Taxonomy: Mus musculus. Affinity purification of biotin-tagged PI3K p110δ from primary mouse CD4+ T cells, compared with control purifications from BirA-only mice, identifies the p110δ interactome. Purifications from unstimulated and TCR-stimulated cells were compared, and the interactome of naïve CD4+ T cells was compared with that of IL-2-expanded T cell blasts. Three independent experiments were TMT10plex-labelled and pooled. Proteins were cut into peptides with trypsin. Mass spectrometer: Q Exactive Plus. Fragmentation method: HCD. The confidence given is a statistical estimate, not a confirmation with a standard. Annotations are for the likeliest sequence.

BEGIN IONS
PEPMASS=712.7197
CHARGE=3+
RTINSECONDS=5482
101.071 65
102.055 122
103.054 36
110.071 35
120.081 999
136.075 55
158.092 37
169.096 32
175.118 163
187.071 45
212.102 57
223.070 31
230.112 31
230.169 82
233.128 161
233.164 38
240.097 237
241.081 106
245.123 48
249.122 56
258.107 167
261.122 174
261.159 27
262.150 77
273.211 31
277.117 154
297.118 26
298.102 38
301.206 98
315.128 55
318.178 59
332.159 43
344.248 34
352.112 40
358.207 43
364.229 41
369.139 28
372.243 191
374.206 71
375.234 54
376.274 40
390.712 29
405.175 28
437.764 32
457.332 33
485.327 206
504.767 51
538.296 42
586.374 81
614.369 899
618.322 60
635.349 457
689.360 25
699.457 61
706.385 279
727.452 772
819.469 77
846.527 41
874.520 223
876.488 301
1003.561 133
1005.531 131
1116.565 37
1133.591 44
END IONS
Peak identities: 101.07 Imm-Q, 102.06 Imm-E, 120.08 Imm-F, 136.08 Imm-Y, 158.09 y1-NH3, 169.10 internal AP, 175.12 y1, 187.07 internal EG, 230.11 internal EQ-CO, 230.17 tag ion, 233.13 internal PY-CO, 233.16 internal LF-CO, 240.10 internal EQ-H2O, 245.12 y2-NH3, 249.12 internal FE-CO, 258.11 internal EQ, 261.12 internal PY, 261.16 internal LF, 262.15 y2, 273.21 a1, 277.12 internal FE, 297.12 internal QEG-H2O, 301.21 b1, 315.13 internal QEG, 318.18 y5^2, 332.16 internal APY, 344.25 a2, 358.21 y3-NH3, 372.24 b2, 374.21 internal PYL, 375.23 y3, 405.18 internal FEQ, 457.33 a3, 485.33 b3, 538.30 y4, 586.37 a4, 614.37 b4, 618.32 y5-NH3, 635.35 y5, 689.36 y6-NH3, 699.46 a5, 706.39 y6, 727.45 b5, 819.47 y7, 846.53 a6, 874.52 b6, 876.49 y8, 1003.56 b7, 1005.53 y9, 1116.57 y10-NH3, 1133.59 y10
Candidate: [TMT6plex]-AALELFEQEGLAPYLSR
Confidence: high
Chemical formula: C95[13C]4H155N22[15N]O29
Monoisotopic mass: 2135.1466 Da
Precursor mass error: -4.3 ppm
Bond coverage: 16 of 16
Precursor neutral mass: 2135.137 Da